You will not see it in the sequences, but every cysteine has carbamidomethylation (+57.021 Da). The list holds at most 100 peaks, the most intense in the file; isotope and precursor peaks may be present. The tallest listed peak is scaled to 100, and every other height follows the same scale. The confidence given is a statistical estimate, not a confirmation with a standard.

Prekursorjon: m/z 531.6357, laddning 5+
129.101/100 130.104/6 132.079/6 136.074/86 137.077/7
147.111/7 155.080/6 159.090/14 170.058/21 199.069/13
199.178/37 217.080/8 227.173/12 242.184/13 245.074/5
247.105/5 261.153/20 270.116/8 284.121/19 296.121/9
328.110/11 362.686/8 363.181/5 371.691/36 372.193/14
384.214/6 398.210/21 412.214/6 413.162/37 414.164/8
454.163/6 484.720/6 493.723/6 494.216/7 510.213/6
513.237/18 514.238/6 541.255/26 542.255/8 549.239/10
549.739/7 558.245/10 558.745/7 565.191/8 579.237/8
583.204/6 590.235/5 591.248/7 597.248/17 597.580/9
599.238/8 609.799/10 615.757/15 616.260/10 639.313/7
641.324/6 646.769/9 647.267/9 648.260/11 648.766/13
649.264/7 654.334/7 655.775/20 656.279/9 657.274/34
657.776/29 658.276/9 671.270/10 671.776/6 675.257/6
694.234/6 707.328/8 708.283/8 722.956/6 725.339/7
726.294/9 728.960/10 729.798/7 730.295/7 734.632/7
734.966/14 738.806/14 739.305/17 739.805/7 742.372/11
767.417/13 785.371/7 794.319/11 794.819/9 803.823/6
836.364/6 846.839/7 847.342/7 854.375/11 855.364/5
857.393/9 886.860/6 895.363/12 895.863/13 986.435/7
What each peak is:
mz,ion
147.111,y_1
261.153,y_2
398.210,y_3
513.237,y_4
641.324,y_5
742.372,y_6
371.691,y_6 2+
857.393,y_7
986.435,y_8
493.723,y_8 2+
558.245,y_9 2+
615.757,y_10 2+
227.173,b_2
767.417,b_7
384.214,b_7 2+
129.101,y_1-H2O
725.339,y_6-NH3
362.686,y_6-H2O 2+
363.181,y_6-NH3 2+
484.720,y_8-H2O 2+
549.239,y_9-H2O 2+
657.274,y_11-H3PO4 2+
738.806,y_12-H3PO4 2+
846.839,y_14-H3PO4 2+
895.363,y_15-H3PO4 2+
199.178,a_2
284.121,internal PGE
412.214,internal KPGE
413.162,internal PGEE
510.213,internal PGEEP
597.248,internal PGEEPS
136.074,Y immonium
130.104,y_1-H2O isotope
137.077,Y immonium isotope
372.193,y_6 2+ isotope
414.164,internal PGEE isotope
514.238,y_4 isotope
549.739,y_9-H2O 2+ isotope
558.745,y_9 2+ isotope
616.260,y_10 2+ isotope
657.776,y_11-H3PO4 2+ isotope
658.276,y_11-H3PO4 2+ 2nd isotope
739.305,y_12-H3PO4 2+ isotope
739.805,y_12-H3PO4 2+ 2nd isotope
847.342,y_14-H3PO4 2+ isotope
895.863,y_15-H3PO4 2+ isotope
ID: LLKPGEEPSEYT(ph)DEEDTKDHNK
Conf.: fairly high
Mods: phosphorylation on T12; Precursor mass error: -0.4 ppm; Bonds covered: 12 of 21; From protein: Membrane-associated progesterone receptor component 2 (PGRMC2, O15173); Taxon: Homo sapiens; Neutral mass: 2653.142 Da

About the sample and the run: The analysed material came from Homo sapiens. Acquisition instrument: Orbitrap Fusion.